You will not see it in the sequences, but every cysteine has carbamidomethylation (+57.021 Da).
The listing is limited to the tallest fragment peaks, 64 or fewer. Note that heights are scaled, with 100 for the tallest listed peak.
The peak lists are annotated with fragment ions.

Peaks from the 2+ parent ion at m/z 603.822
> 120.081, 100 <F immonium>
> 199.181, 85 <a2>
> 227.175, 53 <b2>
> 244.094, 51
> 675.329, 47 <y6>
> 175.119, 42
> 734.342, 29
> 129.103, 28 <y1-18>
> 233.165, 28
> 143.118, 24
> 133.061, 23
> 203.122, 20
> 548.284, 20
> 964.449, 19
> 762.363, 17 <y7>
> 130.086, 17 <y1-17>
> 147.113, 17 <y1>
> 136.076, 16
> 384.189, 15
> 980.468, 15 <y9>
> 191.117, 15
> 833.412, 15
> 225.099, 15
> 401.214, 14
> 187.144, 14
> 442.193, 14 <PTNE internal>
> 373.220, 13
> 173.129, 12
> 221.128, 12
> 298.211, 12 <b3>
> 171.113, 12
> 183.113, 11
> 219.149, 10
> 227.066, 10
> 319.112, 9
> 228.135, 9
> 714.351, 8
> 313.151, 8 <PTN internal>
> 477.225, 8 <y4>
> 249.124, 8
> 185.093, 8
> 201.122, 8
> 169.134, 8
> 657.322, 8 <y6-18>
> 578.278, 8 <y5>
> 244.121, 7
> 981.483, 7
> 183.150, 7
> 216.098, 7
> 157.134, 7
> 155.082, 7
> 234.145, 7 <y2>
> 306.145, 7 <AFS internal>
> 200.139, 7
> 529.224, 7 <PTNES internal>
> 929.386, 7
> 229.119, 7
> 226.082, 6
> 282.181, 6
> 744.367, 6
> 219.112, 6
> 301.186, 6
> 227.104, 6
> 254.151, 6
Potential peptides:
* LLAFSPTNESK	0.99
Modified residues: none
Backbone bonds with an ion: 8 of 10
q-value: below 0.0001
Stretches of unproven order: N8-E9
Probably mixed in: DQMVGEFPER [z=2] - y1 175.12, b2 244.09, y3 401.21, y4 548.28, y6 734.34, y7 833.41, y8 964.45

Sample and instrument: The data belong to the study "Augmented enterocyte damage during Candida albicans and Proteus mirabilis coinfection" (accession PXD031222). Species in the dataset: Candida albicans and Proteus mirabilis HI4320. Sample details: strain: HI4320; medium: KBM cell culture medium; treatment: none (unconditioned medium); time: 5 h. The proteins underwent trypsin digestion. Data acquired on Q Exactive HF.